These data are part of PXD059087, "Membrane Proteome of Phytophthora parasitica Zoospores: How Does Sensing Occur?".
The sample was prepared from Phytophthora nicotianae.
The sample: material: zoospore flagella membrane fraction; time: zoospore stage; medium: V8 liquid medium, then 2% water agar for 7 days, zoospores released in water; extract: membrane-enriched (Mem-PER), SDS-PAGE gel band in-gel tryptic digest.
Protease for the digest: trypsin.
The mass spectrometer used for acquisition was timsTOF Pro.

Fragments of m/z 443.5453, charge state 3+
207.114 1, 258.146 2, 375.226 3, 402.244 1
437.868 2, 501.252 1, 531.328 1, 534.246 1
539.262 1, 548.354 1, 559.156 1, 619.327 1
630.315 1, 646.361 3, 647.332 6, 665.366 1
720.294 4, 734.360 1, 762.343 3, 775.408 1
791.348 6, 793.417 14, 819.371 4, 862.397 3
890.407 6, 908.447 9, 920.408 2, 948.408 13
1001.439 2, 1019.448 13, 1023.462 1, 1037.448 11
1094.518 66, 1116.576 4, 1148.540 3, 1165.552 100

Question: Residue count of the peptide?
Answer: The peptide is 11 residues long.

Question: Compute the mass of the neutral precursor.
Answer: With 1.00728 as the proton mass, (m/z − 1.00728) × 3 = 1327.614 Da.

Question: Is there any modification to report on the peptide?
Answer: No modification to report.

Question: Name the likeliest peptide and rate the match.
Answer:
- YAGEDFRDVEK 0.98

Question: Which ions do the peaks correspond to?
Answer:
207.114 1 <a2>, 258.146 2 <y2-H2O>, 375.226 3 <y3>, 402.244 1 <unassigned>
437.868 2 <parent-NH3^3>, 501.252 1 <unassigned>, 531.328 1 <unassigned>, 534.246 1 <unassigned>
539.262 1 <unassigned>, 548.354 1 <unassigned>, 559.156 1 <unassigned>, 619.327 1 <unassigned>
630.315 1 <unassigned>, 646.361 3 <y5>, 647.332 6 <unassigned>, 665.366 1 <unassigned>
720.294 4 <unassigned>, 734.360 1 <unassigned>, 762.343 3 <unassigned>, 775.408 1 <y6-H2O>
791.348 6 <unassigned>, 793.417 14 <y6>, 819.371 4 <unassigned>, 862.397 3 <unassigned>
890.407 6 <unassigned>, 908.447 9 <y7>, 920.408 2 <unassigned>, 948.408 13 <unassigned>
1001.439 2 <unassigned>, 1019.448 13 <unassigned>, 1023.462 1 <unassigned>, 1037.448 11 <unassigned>
1094.518 66 <y9>, 1116.576 4 <unassigned>, 1148.540 3 <y10-NH3>, 1165.552 100 <y10>

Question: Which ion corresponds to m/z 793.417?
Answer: m/z 793.417 is due to y6, that is, the last 6 residues (FRDVEK), charge 1+.

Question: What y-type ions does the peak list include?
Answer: y3, y5, y6, y7, y9 and y10.

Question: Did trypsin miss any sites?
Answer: Total missed: 1 (after R7).

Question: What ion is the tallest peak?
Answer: The ion observed at m/z 1165.552 is y10. It represents the last 10 residues (AGEDFRDVEK), charge 1+.